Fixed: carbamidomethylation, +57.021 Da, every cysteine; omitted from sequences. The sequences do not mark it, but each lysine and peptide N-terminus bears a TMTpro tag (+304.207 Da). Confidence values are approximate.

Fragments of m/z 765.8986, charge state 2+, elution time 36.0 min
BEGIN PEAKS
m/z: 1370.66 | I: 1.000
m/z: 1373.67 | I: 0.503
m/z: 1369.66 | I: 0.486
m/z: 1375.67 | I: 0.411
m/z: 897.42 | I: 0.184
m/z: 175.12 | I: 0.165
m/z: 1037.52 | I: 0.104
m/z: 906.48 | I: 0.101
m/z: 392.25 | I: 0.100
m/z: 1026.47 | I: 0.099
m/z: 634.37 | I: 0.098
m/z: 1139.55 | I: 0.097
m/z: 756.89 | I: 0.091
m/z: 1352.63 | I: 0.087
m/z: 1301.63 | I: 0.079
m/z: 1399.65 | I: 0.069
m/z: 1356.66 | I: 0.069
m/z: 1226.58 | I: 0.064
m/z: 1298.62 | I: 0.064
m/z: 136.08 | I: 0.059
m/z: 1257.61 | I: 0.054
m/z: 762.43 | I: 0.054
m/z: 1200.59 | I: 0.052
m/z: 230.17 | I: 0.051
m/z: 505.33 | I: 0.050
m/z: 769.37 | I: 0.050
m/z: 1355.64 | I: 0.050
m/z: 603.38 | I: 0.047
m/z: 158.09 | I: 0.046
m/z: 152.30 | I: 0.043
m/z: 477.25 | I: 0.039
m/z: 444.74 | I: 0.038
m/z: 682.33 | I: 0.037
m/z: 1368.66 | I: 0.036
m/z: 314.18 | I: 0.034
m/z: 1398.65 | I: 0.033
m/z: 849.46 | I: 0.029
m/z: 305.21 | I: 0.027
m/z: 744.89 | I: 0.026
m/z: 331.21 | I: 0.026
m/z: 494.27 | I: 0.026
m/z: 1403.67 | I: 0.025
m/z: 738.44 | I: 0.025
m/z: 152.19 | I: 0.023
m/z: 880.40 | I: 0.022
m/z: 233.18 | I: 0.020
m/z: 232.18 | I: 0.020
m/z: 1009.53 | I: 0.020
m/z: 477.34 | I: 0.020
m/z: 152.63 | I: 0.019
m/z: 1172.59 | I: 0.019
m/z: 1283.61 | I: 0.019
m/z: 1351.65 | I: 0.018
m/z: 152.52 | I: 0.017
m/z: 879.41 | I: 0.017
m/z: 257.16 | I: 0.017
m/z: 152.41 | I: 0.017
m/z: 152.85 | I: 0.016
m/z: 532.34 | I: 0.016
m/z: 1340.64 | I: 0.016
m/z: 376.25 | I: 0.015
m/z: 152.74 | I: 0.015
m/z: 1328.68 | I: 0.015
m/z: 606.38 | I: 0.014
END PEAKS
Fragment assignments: 175.12 = y1, 331.21 = y3, 494.27 = y4, 682.33 = y6, 769.37 = y7, 897.42 = y8, 1026.47 = y9, 1139.55 = y10, 392.25 = b1, 505.33 = b2, 634.37 = b3, 762.43 = b4, 849.46 = b5, 906.48 = b6, 1037.52 = b7, 1200.59 = b8, 1257.61 = b9, 158.09 = y1-NH3, 257.16 = y2-NH3, 314.18 = y3-NH3, 477.25 = y4-NH3, 879.41 = y8-H2O, 880.40 = y8-NH3, 477.34 = a2, 606.38 = a3, 1009.53 = a7, 1172.59 = a8, 756.89 = p-H2O++, 136.08 = imm Y, 305.21 = intact tag
Proposed sequence: SIEQSGMYGVR 99%
Modified residues: only the fixed ones
Cleavages seen: 10 of 10
Neutral mass: 1529.783 Da
Stretches of unproven order: none

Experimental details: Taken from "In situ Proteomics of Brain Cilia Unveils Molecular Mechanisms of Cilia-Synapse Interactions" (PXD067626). This sample is of Mus musculus origin. Experimental condition: extract: streptavidin-enriched biotinylated proteins; fraction: fraction 4. Digested with trypsin. Fragmentation type: HCD.